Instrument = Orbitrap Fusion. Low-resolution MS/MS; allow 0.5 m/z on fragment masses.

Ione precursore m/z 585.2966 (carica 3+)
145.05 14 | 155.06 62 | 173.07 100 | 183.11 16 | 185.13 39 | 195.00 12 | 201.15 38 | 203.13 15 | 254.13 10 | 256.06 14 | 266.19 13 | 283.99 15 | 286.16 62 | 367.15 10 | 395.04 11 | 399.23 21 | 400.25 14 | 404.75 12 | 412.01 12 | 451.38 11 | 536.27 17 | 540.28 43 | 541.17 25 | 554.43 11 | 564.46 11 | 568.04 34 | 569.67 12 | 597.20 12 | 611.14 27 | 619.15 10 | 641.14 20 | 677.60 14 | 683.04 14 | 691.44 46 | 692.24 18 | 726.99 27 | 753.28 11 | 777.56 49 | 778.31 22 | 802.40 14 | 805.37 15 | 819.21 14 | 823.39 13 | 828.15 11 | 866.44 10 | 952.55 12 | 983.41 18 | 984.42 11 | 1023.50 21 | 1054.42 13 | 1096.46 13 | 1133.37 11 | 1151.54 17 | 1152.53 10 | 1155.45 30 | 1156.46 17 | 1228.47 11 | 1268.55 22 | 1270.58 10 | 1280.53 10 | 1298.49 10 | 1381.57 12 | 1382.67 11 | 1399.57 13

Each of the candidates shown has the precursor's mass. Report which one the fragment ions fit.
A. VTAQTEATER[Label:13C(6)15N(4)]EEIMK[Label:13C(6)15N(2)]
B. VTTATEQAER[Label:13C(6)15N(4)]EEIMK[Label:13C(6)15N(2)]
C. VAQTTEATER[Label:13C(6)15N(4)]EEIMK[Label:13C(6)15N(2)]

B - VTTATEQAER[Label:13C(6)15N(4)]EEIMK[Label:13C(6)15N(2)]. Matched b and y ions stand at 12 for A, 17 for B and 10 for C.

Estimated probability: 0.99
Annotation: {"y1 +K[Label:13C(6)15N(2)]": 155.06, "y2 +M": 286.16, "y3 +I": 399.23, "y6 +R[Label:13C(6)15N(4)]EE": 823.39, "y7 +E": 952.55, "y8 +A": 1023.50, "y9 +Q": 1151.54, "y10 +E": 1280.53, "y10²⁺": 641.14, "y11 +T": 1381.57, "y11²⁺": 691.44, "y12²⁺ +A": 726.99, "y13²⁺ +T": 777.56, "y14²⁺ +T": 828.15, "b2 +VT": 201.15, "b8": 802.40, "y6-H2O": 805.37, "b2-H2O": 183.11, "b10-H2O²⁺": 540.28, "a2": 173.07, "y9 13C": 1152.53, "y11 13C": 1382.67}